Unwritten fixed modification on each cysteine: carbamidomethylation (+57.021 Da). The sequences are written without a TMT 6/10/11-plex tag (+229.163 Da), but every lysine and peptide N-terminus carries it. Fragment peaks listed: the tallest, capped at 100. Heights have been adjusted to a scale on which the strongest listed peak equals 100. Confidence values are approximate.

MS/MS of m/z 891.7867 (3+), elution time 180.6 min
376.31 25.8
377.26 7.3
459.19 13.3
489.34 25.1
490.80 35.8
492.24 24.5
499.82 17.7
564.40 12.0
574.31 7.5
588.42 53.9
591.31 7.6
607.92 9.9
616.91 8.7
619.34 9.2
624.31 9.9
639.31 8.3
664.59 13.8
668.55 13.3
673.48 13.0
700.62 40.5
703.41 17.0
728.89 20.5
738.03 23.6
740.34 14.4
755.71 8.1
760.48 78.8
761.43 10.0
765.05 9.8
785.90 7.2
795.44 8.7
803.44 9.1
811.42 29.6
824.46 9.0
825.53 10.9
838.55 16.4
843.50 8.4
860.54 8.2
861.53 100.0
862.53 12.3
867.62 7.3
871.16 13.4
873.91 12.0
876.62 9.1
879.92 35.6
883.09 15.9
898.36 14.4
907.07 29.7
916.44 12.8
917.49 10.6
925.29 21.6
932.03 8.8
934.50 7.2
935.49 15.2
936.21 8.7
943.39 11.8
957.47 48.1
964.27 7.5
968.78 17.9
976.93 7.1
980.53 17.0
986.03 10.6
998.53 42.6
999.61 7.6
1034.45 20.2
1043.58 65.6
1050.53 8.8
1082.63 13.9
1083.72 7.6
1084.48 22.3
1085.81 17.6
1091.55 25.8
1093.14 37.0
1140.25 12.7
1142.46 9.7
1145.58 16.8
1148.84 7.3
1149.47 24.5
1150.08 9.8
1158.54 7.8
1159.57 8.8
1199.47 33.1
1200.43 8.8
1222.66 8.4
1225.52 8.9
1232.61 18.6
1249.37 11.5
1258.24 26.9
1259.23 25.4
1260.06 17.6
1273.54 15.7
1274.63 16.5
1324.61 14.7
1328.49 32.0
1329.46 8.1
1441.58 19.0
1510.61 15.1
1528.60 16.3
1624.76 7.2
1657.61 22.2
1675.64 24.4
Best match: FDFTASGEDELSFHTGDVLK
Confidence: 0.99
Other candidates: -
Precursor mass error: +0.3 ppm
Explained intensity: 57%
Species: Homo sapiens
Precursor neutral mass: 2672.338 Da
Residues whose order the peaks leave open: S6-E8
Fragment assignments: 376.31 y1+, 377.26 b1+, 489.34 y2+, 492.24 b2+, 499.82 y7++, 588.42 y3+, 616.91 y9++, 639.31 b3+, 673.48 y10++, 703.41 y4+, 738.03 y11++, 740.34 b4+, 760.48 y5+, 761.43 y5+ isotope, 765.05 b12++, 795.44 y12++, 811.42 b5+, 838.55 b13++, 843.50 y6-H2O+, 861.53 y6+, 862.53 y6+ isotope, 907.07 b14++, 932.03 y15++, 957.47 b15++, 976.93 b16-H2O++, 980.53 y7-H2O+, 986.03 b16++, 998.53 y7+, 999.61 y7+ isotope, 1034.45 b17-H2O++, 1043.58 b17++, 1084.48 b8+, 1091.55 y18++, 1093.14 b18++, 1145.58 y8+, 1149.47 b19++ or y19++, 1199.47 b9+, 1200.43 b9+ isotope, 1232.61 y9+, 1328.49 b10+, 1329.46 b10+ isotope, 1441.58 b11+, 1528.60 b12+

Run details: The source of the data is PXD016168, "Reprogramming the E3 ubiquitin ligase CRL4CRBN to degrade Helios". Sampled organism(s): Homo sapiens. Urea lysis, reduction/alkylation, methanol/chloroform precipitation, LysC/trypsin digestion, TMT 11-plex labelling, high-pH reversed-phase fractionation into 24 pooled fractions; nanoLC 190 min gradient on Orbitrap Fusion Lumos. Sample details: run type: fraction series; strain: Jurkat; material: cells; health: T-cell acute lymphoblastic leukemia cell line; time: 4 hours; tmt channels: vehicle (DMSO) x3, ALV1 1 µM, ALV2 1 µM; fraction: 4. The enzyme used for digestion was trypsin. Precursors were fragmented using CID; instrument: Orbitrap Fusion Lumos. Fragment masses are of low resolution, good to about 0.5 m/z.